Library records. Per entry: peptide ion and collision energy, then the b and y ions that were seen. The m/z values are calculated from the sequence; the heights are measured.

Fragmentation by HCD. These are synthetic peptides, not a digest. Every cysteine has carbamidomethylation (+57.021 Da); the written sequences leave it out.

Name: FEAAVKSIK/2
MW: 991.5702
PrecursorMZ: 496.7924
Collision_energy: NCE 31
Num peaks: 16
147.113 27 y1+
260.197 3 y2+
277.118 57 b2+
323.218 1 y6++
347.229 10 y3+
348.155 13 b3+
358.737 18 y7++
419.193 4 b4+
423.258 11 y8++
475.324 11 y4+
518.261 2 b5+
574.392 12 y5+
645.429 21 y6+
716.466 100 y7+
733.388 2 b7+
845.509 21 y8+

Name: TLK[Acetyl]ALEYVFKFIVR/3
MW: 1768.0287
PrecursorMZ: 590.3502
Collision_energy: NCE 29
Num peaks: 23
175.119 4 y1+
215.139 12 b2+
274.187 1 y2+
331.721 1 y5++
385.245 9 b3+
387.271 2 y3+
405.255 2 y6++
454.789 1 y7++
456.282 1 b4+
534.340 10 y4+
536.321 9 y8++
600.842 11 y9++
657.384 23 y10++
662.435 7 y5+
692.903 58 y11++
698.408 1 b6+
777.956 100 y12++
809.503 15 y6+
834.498 3 y13++
908.572 8 y7+
1071.635 9 y8+
1200.678 7 y9+
1313.762 5 y10+

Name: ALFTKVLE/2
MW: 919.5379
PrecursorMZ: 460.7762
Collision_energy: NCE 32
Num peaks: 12
148.060 33 y1+
185.128 58 b2+
261.145 13 y2+
332.197 3 b3+
360.213 8 y3+
368.716 8 y6++
433.245 5 b4+
488.308 35 y4+
589.356 100 y5+
660.408 12 b6+
736.424 66 y6+
849.508 2 y7+

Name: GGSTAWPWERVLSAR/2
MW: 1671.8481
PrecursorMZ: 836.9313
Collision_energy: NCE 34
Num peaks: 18
175.119 100 y1+
202.082 9 b3+
246.156 9 y2+
333.188 13 y3+
374.167 44 b5+
446.272 16 y4+
545.341 16 y5+
557.312 47 y9++
560.246 27 b6+
650.352 24 y10++
685.870 20 y11++
701.442 16 y6+
736.394 13 y12++
779.910 16 y13++
1113.616 31 y9+
1427.707 20 b13+
1471.781 16 y12+
1498.744 16 b14+

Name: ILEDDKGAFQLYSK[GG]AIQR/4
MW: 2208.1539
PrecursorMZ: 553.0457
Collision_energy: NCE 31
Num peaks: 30
175.119 25 y1+
227.175 46 b2+
303.178 39 y2+
356.218 6 b3+
365.222 15 y5++
408.738 33 y6++
416.262 37 y3+
487.299 86 y4+
490.270 35 y7++
546.812 10 y8++
559.280 15 b10++
580.313 6 y14+++
610.841 5 y9++
615.822 5 b11++
618.655 9 y15+++
661.669 52 y16+++
684.375 8 y10++
699.364 46 y17+++
729.437 35 y5+
748.404 9 y12++
812.452 9 y13++
816.469 100 y6+
842.425 6 b8+
869.965 6 y14++
927.479 17 y15++
979.532 58 y7+
989.494 5 b9+
992.000 8 y16++
1092.616 18 y8+
1117.552 17 b10+

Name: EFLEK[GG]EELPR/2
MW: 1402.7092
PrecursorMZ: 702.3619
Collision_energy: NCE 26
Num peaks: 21
175.119 6 y1+
272.172 100 y2+
277.118 38 b2+
385.256 32 y3+
390.202 13 b3+
443.243 10 y6++
507.764 19 y7++
514.298 25 y4+
519.245 6 b4+
564.306 71 y8++
615.306 1 b9++
637.841 12 y9++
643.341 55 y5+
761.383 9 b5+
885.479 53 y6+
890.425 6 b6+
1014.521 54 y7+
1019.468 8 b7+
1127.605 33 y8+
1132.552 25 b8+
1229.605 2 b9+

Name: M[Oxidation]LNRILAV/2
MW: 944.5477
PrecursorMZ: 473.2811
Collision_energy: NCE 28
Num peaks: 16
118.086 42 y1+
189.123 68 y2+
261.127 7 b2+
266.139 32 b4++
302.207 5 y3+
322.681 43 b5++
375.170 2 b3+
379.223 22 b6++
414.742 11 b7++
531.271 30 b4+
571.393 6 y5+
644.355 94 b5+
685.436 42 y6+
757.439 100 b6+
798.520 10 y7+
828.476 61 b7+

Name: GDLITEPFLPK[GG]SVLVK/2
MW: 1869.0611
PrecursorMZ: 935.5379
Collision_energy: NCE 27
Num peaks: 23
147.113 3 y1+
246.181 2 y2+
286.140 28 b3+
359.265 3 y3+
399.224 9 b4+
500.271 9 b5+
545.366 3 y5+
621.384 23 y10++
629.314 11 b6+
685.906 2 y11++
726.367 1 b7+
736.430 5 y12++
756.409 1 b13++
792.972 3 y13++
849.514 2 y14++
873.435 3 b8+
884.556 38 y7+
997.640 8 y8+
1144.709 5 y9+
1241.762 100 y10+
1325.710 2 b11+
1370.804 15 y11+
1471.852 24 y12+

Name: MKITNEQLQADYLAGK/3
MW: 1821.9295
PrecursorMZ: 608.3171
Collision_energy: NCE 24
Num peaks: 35
147.113 3 y1+
204.134 11 y2+
260.143 13 b2+
275.171 15 y3+
359.184 7 b6++
369.195 3 y7++
373.227 7 b3+
388.255 9 y4+
423.213 29 b7++
433.224 11 y8++
474.274 10 b4+
479.755 15 b8++
489.766 12 y9++
543.784 13 b9++
551.319 15 y5+
553.796 3 y10++
579.303 6 b10++
588.317 6 b5+
618.317 2 y11++
636.816 3 b11++
666.346 38 y6+
675.338 4 y12++
717.360 12 b6+
718.348 5 b12++
725.862 2 y13++
737.383 100 y7+
774.890 1 b13++
782.404 5 y14++
810.409 3 b14++
845.419 45 b7+
865.441 66 y8+
958.503 19 b8+
978.525 23 y9+
1086.561 2 b9+
1106.584 2 y10+

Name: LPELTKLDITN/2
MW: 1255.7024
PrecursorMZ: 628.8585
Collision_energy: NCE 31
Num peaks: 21
133.061 31 y1+
211.144 19 b2+
234.108 34 y2+
340.187 23 b3+
347.193 2 y3+
453.271 6 b4+
455.766 7 b8++
512.308 2 b9++
554.318 7 b5+
562.832 4 b10++
572.316 100 y10++
575.304 1 y5+
682.413 7 b6+
703.398 7 y6+
804.446 18 y7+
910.524 19 b8+
917.530 22 y8+
1023.608 12 b9+
1046.573 19 y9+
1124.656 5 b10+
1143.626 7 y10+

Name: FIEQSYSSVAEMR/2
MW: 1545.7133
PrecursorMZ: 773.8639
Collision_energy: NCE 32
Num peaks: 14
175.119 27 y1+
261.160 54 b2+
306.159 37 y2+
390.202 20 b3+
435.202 14 y3+
506.239 34 y4+
605.308 15 y5+
692.340 35 y6+
779.372 78 y7+
942.435 54 y8+
1029.467 100 y9+
1157.526 45 y10+
1286.568 66 y11+
1399.652 4 y12+